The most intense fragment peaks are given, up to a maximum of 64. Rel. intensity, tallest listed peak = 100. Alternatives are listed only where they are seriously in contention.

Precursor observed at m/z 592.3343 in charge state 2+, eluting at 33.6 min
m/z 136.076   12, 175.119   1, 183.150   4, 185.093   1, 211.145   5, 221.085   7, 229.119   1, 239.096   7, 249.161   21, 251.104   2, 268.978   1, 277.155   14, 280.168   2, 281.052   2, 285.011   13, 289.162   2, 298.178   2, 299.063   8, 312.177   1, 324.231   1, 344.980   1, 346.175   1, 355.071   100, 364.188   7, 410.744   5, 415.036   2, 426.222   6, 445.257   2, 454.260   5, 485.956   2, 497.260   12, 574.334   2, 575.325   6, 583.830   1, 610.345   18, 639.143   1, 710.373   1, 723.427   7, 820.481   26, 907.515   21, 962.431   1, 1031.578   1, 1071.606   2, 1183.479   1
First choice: IYSPIIAHNR (prob. 99%)
Chemical formula: C54H86N16O14
Theoretical neutral mass: 1182.6509 Da
Intensity explained: 52%
Protein: Trafficking protein particle complex subunit 9 (TRAPPC9, Q96Q05)
Residues: 572-581
Precursor neutral mass: 1182.654 Da
Order not shown by the fragments: I1-Y2
Matched peaks:
immonium Y 136.076
y(1) 175.119
internal PI-CO 183.150
internal SP 185.093
internal PI 211.145
a(2) 249.161
internal YS 251.104
b(2) 277.155
internal SPI-H2O 280.168
y(2) 289.162
internal SPI 298.178
internal PII 324.231
b(3)-H2O 346.175
b(3) 364.188
y(7)²⁺ 410.744
y(3) 426.222
y(8)-H2O²⁺ 445.257
y(8)²⁺ 454.260
y(4) 497.260
y(5) 610.345
y(6) 723.427
y(7) 820.481
y(8) 907.515

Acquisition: Organism: Homo sapiens. Method used for fragmentation: HCD.